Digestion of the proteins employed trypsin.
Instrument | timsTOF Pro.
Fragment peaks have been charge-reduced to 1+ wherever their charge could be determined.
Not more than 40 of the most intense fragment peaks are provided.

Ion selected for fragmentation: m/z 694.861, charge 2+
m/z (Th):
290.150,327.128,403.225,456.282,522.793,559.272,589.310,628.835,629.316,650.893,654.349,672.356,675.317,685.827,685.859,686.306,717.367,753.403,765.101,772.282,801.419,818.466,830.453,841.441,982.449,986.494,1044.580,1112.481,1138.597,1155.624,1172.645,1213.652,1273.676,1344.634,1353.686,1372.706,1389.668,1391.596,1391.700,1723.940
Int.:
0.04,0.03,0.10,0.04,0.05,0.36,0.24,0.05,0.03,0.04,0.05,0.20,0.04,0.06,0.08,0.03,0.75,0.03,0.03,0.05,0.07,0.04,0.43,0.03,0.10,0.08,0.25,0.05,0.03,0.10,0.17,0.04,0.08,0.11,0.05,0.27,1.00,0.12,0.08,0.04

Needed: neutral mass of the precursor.
By the relation M = (m/z − 1.00728) × 2, M is 1387.707 Da.

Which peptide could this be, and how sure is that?
DTQK(+86.04)IQWIDR
Assignment confidence: 90%

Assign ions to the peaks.
y(2) 290.150, y(3) 403.225, y(4) 589.310, y(5) 717.367, y(6) 830.453, y(7) 1044.580, y(7)++ 522.793, y(8) 1172.645, y(9) 1273.676, b(4) 559.272, b(5) 672.356, b(7) 986.494, y(8)-NH3 1155.624, y(9)-NH3++ 628.835, b(3)-H2O 327.128, b(5)-H2O 654.349, precursor-H2O++ 685.859, internal QK(+86.04)I 456.282

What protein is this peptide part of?
Ubiquitin carboxyl-terminal hydrolase 9X (Usp9x, P70398), residues 545 to 554.

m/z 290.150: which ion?
m/z: 290.150 | Ion: y(2) | Description: the last 2 residues (DR), charge 1+

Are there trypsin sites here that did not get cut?
None.